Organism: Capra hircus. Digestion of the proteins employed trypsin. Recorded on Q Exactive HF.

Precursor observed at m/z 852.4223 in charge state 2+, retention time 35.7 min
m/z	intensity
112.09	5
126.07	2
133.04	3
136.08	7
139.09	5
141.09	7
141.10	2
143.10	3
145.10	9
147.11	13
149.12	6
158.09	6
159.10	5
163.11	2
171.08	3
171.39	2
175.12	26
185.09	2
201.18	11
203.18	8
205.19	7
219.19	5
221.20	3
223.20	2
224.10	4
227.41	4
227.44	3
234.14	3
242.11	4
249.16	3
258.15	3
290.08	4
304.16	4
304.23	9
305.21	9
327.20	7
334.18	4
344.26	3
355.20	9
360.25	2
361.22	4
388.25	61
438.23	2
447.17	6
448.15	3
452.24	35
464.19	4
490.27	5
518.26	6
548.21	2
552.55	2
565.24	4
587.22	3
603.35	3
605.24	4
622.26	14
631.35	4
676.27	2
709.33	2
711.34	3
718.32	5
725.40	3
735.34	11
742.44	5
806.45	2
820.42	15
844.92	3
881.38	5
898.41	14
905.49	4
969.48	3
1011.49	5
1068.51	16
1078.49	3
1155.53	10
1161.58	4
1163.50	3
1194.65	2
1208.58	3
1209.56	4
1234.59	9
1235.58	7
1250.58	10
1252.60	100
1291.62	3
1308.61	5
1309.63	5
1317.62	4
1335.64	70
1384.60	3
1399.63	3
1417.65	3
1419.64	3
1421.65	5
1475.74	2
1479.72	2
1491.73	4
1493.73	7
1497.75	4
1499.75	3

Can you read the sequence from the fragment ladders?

The 2+ precursor at m/z 852.4223 corresponds to a neutral mass of 1702.830 Da.

Here is the y series, read from the C-terminus and starting from water plus a proton (19.018):
y1 175.12: +156.10 = R
y2 304.16: +129.04 = E
y3 464.19: +160.03 = C(+57.02)
y4 565.24: +101.05 = T
y5 622.26: +57.02 = G
y6 735.34: +113.08 = L/I
y7 898.41: +163.07 = Y
y8 1011.49: +113.08 = L/I
y9 1068.51: +57.02 = G
y11 1252.60: +184.09 = maybe P + S; order not shown
The gap from the last y ion to the whole peptide (MH+) is 451.24, which corresponds to M(+15.99) with the terminal +304.21

b series, reading in from the N-terminus, initial value a proton (1.007):
b1 452.24: +451.23 = M(+15.99) with the terminal +304.21
b(n) 806.45: +354.21 = a stretch of undetermined residues

These steps get as far as (+304.21)-M(+15.99)[184.09 Da]GLYLGTC(+57.02)ER, leaving the gaps open. Each L may be isoleucine.

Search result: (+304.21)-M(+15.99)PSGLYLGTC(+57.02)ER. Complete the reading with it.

Gap 184.09 -> PS (184.085)
Peptide mass: 1702.833 Da (calculated).

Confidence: 99%
Labelled peaks: y1 175.12; y2 304.16; y3 464.19; y4 565.24; y5 622.26; y6 735.34; y7 898.41; y8 1011.49; y9 1068.51; y11 1252.60; b1 452.24; b5 806.45; y1-NH3 158.09; y3-NH3 447.17; y4-NH3 548.21; y6-NH3 718.32; y7-NH3 881.38; y11-H2O 1234.59; y11-NH3 1235.58; b5-CH4SO 742.44; precursor-CH4SO 2+ 820.42; PSG-H2O internal 224.10; PSG internal 242.11; SGL internal 258.15; GLY internal 334.18; PSGL internal 355.20; PSGLY internal 518.26; PSGLYL internal 631.35; imm R-NH3 112.09; imm C(cam) 133.04; imm Y 136.08